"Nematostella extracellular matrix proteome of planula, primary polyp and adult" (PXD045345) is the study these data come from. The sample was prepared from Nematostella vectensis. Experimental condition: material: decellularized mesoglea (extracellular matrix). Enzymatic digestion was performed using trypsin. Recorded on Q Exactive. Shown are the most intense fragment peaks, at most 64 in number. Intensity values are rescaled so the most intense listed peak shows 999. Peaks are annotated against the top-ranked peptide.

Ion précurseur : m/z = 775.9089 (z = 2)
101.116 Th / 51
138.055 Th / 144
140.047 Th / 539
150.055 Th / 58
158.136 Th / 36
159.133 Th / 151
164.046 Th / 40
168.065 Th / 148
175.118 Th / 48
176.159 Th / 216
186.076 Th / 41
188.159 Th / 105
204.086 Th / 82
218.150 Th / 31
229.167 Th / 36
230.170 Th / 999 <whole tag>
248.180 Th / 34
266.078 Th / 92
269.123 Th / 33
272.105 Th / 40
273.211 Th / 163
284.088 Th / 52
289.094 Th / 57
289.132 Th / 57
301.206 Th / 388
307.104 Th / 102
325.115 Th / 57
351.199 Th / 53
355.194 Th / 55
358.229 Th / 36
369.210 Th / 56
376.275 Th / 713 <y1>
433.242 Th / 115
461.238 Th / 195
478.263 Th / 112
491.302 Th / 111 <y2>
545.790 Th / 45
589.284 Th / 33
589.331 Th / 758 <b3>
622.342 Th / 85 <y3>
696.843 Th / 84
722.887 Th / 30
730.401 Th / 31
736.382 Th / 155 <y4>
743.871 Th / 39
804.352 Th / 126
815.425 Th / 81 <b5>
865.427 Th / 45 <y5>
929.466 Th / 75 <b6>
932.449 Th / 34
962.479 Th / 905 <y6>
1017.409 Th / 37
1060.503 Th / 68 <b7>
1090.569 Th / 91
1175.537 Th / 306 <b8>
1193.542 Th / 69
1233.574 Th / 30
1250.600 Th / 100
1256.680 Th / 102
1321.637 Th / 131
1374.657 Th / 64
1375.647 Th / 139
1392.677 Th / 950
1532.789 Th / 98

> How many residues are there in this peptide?
Number of residues: 9.

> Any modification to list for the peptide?
Yes, it bears carbamidomethylation on C2, a TMT 6/10/11-plex tag on K3 and a TMT 6/10/11-plex tag on K9.

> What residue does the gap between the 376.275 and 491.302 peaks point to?
Here the gap is 115.027, a match for aspartate (D) with its residue mass of 115.027.

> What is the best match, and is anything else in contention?
AC(cam)K(tmt)PENMDK(tmt) [99%]

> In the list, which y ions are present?
y1, y2, y3, y4, y5 and y6.

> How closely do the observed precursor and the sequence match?
We calculate m/z 775.9072, so the error is +2.2 ppm.

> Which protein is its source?
Kazal-like domain-containing protein (NEMVEDRAFT_v1g113651, A7SCV8), residues 195 to 203.

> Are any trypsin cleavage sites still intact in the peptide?
No, none.